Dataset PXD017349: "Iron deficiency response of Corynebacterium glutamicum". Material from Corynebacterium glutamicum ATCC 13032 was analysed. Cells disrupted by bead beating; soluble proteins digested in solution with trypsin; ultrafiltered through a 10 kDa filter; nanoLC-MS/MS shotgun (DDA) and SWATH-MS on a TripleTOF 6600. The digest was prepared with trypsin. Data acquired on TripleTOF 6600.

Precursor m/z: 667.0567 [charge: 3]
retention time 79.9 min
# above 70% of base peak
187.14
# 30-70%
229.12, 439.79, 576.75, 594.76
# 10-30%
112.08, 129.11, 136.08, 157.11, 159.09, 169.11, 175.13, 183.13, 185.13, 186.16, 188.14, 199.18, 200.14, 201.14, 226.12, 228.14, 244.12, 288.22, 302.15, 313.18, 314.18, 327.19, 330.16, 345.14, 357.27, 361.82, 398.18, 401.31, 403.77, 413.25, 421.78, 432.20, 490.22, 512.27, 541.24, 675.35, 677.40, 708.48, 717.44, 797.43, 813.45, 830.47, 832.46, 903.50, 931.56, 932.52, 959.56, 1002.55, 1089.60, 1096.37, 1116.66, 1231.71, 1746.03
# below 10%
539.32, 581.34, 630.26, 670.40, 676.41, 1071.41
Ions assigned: 717.44: y7; 832.46: y8 +D; 903.50: y9 +A; 813.45: b17²⁺; 187.14: a2; 129.11: imm(R)
Interpretation: TIIDLLVASGLADSKGAAKR
Match confidence: low, 60%
Measured neutral mass: 1998.148 Da